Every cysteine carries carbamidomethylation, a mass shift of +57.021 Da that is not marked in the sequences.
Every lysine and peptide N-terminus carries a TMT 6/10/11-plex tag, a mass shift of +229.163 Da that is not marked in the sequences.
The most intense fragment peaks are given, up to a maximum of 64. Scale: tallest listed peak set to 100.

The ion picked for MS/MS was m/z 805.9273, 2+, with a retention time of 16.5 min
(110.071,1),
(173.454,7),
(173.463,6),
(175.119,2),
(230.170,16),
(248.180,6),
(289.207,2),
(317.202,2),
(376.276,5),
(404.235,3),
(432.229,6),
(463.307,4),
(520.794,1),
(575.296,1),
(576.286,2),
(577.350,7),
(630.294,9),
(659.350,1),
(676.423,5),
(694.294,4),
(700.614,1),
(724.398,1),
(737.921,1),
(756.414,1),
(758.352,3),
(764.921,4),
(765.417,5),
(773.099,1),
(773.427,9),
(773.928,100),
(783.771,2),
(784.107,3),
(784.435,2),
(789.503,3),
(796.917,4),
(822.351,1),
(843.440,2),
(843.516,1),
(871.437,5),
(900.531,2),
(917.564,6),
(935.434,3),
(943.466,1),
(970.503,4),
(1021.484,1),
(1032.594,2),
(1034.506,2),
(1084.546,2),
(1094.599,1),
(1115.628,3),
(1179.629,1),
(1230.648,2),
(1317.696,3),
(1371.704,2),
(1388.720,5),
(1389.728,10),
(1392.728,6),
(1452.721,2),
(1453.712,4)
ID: SDM(ox)DQIVNSK 99%
Modified residues: oxidation on M3
Molecular formula: C61[13C]8H117N15[15N]2O24S
Calculated monoisotopic mass: 1609.8387 Da
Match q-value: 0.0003
Protein match: Protein Niban 1 (NIBAN1, Q9BZQ8)
Protein positions: 311-320
Taxon: Homo sapiens
Matched peaks: 230.170 intact tag, 289.207 a1, 317.202 b1, 376.276 y1, 404.235 a2, 432.229 b2, 463.307 y2, 577.350 y3, 630.294 b4-CH4SO, 676.423 y4, 694.294 b4, 758.352 b5-CH4SO, 773.928 prec-CH4SO(2+), 789.503 y5, 796.917 prec-H2O(2+), 822.351 b5, 871.437 b6-CH4SO, 900.531 y6-NH3, 917.564 y6, 935.434 b6, 970.503 b7-CH4SO, 1032.594 y7, 1034.506 b7, 1084.546 b8-CH4SO, 1115.628 y8-CH4SO, 1179.629 y8, 1230.648 y9-CH4SO

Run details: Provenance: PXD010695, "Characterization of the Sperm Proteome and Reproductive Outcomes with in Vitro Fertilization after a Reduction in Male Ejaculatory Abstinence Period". Taxonomy: Homo sapiens. Sample details: material: sperm from semen; clinical group: normal. Proteins were subjected to digestion with trypsin. MS/MS on Orbitrap Fusion, fragmentation by HCD.